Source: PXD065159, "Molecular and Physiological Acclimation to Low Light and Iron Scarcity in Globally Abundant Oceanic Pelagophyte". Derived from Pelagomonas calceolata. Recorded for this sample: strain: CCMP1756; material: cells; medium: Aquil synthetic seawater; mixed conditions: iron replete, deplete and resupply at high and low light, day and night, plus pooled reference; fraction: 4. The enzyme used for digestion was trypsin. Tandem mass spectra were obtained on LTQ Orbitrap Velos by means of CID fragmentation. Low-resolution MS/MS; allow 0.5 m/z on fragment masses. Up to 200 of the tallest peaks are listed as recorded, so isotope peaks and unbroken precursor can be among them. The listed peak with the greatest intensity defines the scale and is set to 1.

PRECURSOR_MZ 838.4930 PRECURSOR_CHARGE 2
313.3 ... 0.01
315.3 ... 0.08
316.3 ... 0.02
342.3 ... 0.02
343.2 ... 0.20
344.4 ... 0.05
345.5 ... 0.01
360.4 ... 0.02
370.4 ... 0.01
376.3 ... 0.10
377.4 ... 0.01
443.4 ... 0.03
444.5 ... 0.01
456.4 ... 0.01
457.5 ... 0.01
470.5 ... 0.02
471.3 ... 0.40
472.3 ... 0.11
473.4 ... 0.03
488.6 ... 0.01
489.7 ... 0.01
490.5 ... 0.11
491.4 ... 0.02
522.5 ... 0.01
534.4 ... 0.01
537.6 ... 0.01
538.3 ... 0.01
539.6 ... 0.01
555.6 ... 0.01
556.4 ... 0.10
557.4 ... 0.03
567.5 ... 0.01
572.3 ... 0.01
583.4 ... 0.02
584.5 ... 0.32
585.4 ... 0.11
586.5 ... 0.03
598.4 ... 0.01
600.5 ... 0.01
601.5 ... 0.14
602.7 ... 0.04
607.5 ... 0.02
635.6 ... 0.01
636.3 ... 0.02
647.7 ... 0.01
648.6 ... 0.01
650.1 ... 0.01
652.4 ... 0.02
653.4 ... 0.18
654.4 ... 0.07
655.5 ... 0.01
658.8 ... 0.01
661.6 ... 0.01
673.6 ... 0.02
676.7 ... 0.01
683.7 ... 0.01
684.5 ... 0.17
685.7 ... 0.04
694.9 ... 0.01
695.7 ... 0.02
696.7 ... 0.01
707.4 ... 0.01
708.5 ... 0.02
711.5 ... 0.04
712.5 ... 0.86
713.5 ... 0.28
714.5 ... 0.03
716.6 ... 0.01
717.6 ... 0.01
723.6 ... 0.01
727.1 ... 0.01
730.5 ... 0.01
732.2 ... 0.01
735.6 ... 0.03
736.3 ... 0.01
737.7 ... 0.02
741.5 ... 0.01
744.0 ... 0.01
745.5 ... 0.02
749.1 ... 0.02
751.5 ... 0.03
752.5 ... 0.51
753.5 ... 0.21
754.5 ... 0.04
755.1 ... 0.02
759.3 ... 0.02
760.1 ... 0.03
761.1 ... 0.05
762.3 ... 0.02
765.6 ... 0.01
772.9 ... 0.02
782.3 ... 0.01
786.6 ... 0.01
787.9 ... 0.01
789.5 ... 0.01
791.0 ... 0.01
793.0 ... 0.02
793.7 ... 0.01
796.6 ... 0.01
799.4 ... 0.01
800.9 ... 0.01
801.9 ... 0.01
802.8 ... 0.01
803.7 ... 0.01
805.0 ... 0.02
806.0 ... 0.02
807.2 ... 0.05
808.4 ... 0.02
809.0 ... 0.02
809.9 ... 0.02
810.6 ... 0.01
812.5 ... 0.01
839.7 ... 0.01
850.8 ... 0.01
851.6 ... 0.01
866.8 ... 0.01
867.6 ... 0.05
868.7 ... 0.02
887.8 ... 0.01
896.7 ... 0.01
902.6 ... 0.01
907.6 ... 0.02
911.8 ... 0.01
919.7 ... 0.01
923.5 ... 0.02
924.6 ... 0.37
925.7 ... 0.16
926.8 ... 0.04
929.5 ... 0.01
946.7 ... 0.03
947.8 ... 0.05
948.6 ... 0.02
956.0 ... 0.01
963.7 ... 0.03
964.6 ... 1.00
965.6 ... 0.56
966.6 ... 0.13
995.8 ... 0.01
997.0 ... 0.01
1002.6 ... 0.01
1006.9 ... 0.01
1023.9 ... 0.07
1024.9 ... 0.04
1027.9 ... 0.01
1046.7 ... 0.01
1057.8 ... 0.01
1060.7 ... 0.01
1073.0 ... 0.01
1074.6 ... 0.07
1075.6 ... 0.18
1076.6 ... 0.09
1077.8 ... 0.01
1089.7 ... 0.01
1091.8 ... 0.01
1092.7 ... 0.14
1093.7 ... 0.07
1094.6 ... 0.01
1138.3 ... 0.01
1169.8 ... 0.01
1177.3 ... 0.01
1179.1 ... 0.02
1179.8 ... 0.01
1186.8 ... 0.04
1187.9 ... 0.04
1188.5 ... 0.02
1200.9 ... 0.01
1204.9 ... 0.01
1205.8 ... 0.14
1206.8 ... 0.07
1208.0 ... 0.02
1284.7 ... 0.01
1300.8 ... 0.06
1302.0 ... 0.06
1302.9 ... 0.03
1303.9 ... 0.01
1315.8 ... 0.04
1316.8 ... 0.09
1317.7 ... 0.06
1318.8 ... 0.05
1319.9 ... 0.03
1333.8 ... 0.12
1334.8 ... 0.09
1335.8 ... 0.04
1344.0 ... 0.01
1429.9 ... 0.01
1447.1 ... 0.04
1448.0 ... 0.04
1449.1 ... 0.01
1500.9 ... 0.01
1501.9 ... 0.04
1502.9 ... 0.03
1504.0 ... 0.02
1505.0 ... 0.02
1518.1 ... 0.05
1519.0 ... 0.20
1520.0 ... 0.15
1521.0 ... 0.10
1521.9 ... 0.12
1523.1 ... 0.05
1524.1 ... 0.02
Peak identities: a1 315.3, b1 343.2, y1 376.3, y1 isotope 377.4, a2 443.4, b2 471.3, b2 isotope 472.3, y2 490.5, y2 isotope 491.4, a3 556.4, b3 584.5, b3 isotope 585.4, y3 653.4, y3 isotope 654.4, a4 684.5, b4 712.5, b4 isotope 713.5, y4-NH3 735.6, y4 752.5, y4 isotope 753.5, y5 867.6, y5 isotope 868.7, b6-NH3 907.6, b6 924.6, b6 isotope 925.7, y6-H2O 946.7, y6 964.6, y6 isotope 965.6, y7-H2O 1074.6, y7-NH3 1075.6, y7-NH3 isotope 1076.6, y7 1092.7, y7 isotope 1093.7, b8 1186.8, b8 isotope 1187.9, y8 1205.8, y8 isotope 1206.8, b9 1300.8, y9-H2O 1315.8, y9-NH3 1316.8, y9-NH3 isotope 1317.7, y9 1333.8, y9 isotope 1334.8
Proposed peptide: (tmt)-IQLQPDVYNK(tmt)
Chance of being right: 99%
Modifications: a TMT 6/10/11-plex tag on the N-terminus and a TMT 6/10/11-plex tag on K10; Molecular formula: C71[13C]8H128N16[15N]2O21; Monoisotopic mass: 1674.9711 Da; Mass error: +0.2 ppm; Intensity explained: 68%; Bond coverage: 9 of 9; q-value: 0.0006; Measured neutral mass: 1674.971 Da; Residues whose order the peaks leave open: none